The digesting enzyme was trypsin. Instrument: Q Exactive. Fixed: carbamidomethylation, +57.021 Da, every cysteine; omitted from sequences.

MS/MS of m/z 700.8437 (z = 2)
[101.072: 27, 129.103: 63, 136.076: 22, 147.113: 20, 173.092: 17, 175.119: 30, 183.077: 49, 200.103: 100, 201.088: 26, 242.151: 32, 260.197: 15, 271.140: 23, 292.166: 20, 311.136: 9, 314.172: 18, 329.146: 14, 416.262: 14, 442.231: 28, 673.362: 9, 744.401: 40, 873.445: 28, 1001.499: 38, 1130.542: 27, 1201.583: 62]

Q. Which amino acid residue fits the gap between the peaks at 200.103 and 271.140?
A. gap=71.037; residue=alanine (A); residue mass=71.037

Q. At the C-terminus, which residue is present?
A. The residue is arginine (R).

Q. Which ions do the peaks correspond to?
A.
175.12  y1
416.26  y3
673.36  y5
744.40  y6
873.45  y7
1001.50  y8
1130.54  y9
1201.58  y10
200.10  b2
271.14  b3
183.08  b2-NH3
173.09  int. AE-CO
201.09  int. AE
242.15  int. LQ
311.14  int. QAE-H2O
329.15  int. QAE
442.23  int. AQEL
101.07  imm. Q

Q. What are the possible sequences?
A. AQAEQEAQELQR, probability 0.99

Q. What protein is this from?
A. Plectin (PLEC, A0A9L0RSR0), residues 1614 to 1625.

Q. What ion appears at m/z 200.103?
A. The ion b2 gives the peak at m/z 200.103; it corresponds to the first 2 residues (AQ), charge 1+.